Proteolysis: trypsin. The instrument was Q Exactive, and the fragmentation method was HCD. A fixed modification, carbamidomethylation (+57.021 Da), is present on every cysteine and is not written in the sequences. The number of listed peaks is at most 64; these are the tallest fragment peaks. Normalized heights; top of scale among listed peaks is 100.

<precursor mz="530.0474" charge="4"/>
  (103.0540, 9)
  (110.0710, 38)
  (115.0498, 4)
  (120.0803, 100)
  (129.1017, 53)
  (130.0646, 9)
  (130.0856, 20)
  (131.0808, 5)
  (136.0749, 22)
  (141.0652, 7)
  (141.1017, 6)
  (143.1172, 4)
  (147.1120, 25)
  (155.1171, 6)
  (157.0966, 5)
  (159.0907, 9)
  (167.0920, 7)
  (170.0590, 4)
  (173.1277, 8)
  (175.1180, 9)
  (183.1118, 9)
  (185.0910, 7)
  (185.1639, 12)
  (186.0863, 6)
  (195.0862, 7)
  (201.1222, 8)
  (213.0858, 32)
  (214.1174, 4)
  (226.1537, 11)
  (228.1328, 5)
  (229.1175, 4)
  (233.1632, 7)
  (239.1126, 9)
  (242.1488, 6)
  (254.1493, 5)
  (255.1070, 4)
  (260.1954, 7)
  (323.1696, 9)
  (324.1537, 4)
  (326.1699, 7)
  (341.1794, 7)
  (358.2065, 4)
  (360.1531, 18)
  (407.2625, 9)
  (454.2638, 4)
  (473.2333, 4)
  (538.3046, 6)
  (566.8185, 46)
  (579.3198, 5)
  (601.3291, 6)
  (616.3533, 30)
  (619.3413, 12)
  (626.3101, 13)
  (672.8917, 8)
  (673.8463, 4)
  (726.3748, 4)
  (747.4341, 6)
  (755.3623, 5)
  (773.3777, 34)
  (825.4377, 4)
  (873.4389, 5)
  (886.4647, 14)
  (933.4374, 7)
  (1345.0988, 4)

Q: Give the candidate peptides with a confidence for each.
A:
* KPDIDGFLVGGASLKPDFIK (99%)

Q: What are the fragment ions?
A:
mz,ion
115.0498,GG internal
120.0803,immonium F
129.1017,y1-H2O
130.0856,y1-NH3
147.1120,y1
157.0966,VG internal
173.1277,SL-CO internal
183.1118,SL-H2O internal
185.0910,PD-CO internal
186.0863,GGA internal
201.1222,SL internal
213.0858,PD internal
214.1174,VGG internal
226.1537,b2
229.1175,DI internal
260.1954,y2
323.1696,b3-H2O
324.1537,b3-NH3
326.1699,PDI internal
341.1794,b3
360.1531,PDF internal
407.2625,y3
454.2638,b4
473.2333,PDFI internal
538.3046,y10 2+
566.8185,y11 2+
601.3291,y5-H2O
616.3533,y12 2+
619.3413,y5
626.3101,b6
672.8917,y13 2+
747.4341,y6
755.3623,b7-H2O
773.3777,b7
886.4647,b8

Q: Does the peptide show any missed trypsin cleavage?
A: Missed cleavages: none.